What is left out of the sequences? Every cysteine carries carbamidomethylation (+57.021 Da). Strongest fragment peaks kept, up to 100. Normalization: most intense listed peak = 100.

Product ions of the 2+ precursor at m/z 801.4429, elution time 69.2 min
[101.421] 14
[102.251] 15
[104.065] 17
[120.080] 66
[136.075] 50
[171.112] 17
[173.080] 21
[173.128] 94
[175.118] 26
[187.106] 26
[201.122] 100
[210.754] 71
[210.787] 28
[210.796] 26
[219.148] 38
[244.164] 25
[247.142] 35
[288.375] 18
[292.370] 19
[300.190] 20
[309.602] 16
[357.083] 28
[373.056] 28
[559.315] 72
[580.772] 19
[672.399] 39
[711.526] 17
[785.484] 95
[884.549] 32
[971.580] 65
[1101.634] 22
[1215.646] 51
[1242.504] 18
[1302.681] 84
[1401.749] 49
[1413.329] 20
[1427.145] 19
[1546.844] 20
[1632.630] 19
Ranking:
- SIVSDESVILGVVER: 0.99
Molecular formula: C69H120N18O25 | Precursor error: +2.5 ppm | Matched intensity: 54% | Cleavages seen: 9 of 14 | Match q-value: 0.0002 | Protein: Uncharacterized protein LOC116291958 (LOC116291958, A0A6P8HF54) | Position in protein: 841-855 | Neutral mass: 1600.871 Da | Order not fixed by the main ion series: S1-I2, D5-E6, G11-E14
Interpreted peaks: 171.112: internal-LG, 173.128: a2, 175.118: y1, 187.106: internal-VS, 201.122: b2, 300.190: b3, 559.315: y5, 672.399: y6, 785.484: y7, 884.549: y8, 971.580: y9, 1215.646: y11, 1302.681: y12, 1401.749: y13

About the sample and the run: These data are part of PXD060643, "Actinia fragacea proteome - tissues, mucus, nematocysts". The sample originates from Actinia fragacea. The sample: extract: SDT buffer protein extract, trypsin digest. Digestion enzyme: trypsin. The spectra were recorded on Q Exactive HF.